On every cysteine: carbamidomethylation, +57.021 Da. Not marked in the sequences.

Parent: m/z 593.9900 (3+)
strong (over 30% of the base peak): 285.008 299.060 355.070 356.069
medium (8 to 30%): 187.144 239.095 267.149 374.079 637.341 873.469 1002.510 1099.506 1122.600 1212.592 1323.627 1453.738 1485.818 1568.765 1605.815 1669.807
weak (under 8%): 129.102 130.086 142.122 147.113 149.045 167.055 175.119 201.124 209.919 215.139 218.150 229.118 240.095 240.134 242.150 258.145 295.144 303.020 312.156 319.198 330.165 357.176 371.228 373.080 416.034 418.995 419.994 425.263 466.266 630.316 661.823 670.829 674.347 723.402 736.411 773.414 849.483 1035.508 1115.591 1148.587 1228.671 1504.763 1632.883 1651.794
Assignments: 175.119 y1 +R, 425.263 y3 +LH, 637.341 y5 +PD, 736.411 y6 +V, 873.469 y7 +H, 1002.510 y8 +E, 1115.591 y9 +I, 1228.671 y10 +L, 1485.818 y13 +GSI, 1632.883 y14 +F, 295.144 b2 +FF, 267.149 a2, 240.134 internal-GSI-H2O, 258.145 internal-GSI, 312.156 internal-VPD, 371.228 internal-GSIL
Interpretation: FFGSILIEHVPDLHR
Conf.: almost certain
Not ruled out: none found
PTMs: none
Molecular formula: C84H126N22O21
Backbone bonds with an ion: 10 of 14
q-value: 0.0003
Stretches of unproven order: G3-I5, P11-D12, L13-H14

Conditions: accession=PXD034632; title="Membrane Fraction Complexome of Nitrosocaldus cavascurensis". The sample analysed here came from Candidatus Nitrosocaldus cavascurensis. Sample details: material: cell membrane fraction; medium: freshwater medium with 1 mM ammonium chloride and 1 mM pyruvate; setting: bioreactor batch culture at 68 °C, pH 7.0; extract: n-dodecyl-beta-D-maltoside solubilized membrane proteins, blue-native PAGE gel bands. The peptides come from proteins digested with trypsin. The measurements were made on Q Exactive HF. The peak lists were processed by MaxQuant, which moves fragments of known charge to their 1+ m/z.